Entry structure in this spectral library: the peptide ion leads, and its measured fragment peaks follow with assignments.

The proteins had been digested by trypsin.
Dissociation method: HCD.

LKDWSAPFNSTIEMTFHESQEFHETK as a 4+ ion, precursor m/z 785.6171
120.0804 <14.1> [imm F]
129.0651 <6.7>
129.1010 <36.0> [y_1-H2O]
130.1600 <7.1>
136.0750 <12.7>
178.2426 <32.0>
187.1459 <15.3>
217.1330 <22.6>
242.1870 <13.2> [b_2]
243.1341 <10.0> [internal IE]
245.1237 <10.6>
248.1594 <18.6> [y_2]
267.1061 <10.9>
274.1214 <10.1>
295.2815 <10.7>
359.1756 <36.1>
386.2032 <10.2>
428.1987 <13.4>
442.1717 <13.1>
517.2496 <13.3>
530.2516 <12.9>
557.0323 <12.8>
588.2716 <24.1>
589.2656 <13.1>
615.2930 <13.9> [b_11-H2O++]
701.3611 <76.5> [b_6]
745.3879 <14.6>
760.3459 <21.6> [y_12++]
760.8597 <24.2>
780.3963 <17.1> [b_7-H2O]
808.0266 <22.2>
813.7188 <22.8>
814.0396 <27.1>
814.3630 <17.7>
825.8707 <35.6> [y_13++]
881.3783 <34.2> [y_14-H2O++]
890.3870 <86.0> [y_14++]
945.5033 <24.0>
946.4944 <18.4>
946.9291 <66.2> [y_15++]
947.4360 <100.0> [y_15++ isotope]
948.4240 <32.0>
997.4478 <32.5> [y_16++]
1005.4619 <25.3> [y_8]
1006.4836 <19.2>
1040.9680 <26.5> [y_17++]
1041.4744 <60.4> [y_17++ isotope]
1041.9493 <21.0>
1076.5591 <15.9>
1089.4684 <18.2> [y_18-NH3++]
1097.9949 <38.1> [y_18++]
1134.5031 <30.1> [y_9]
1247.5890 <19.1> [b_11]
1271.5538 <26.7> [y_10]
1272.5763 <23.1>
Confidence: very high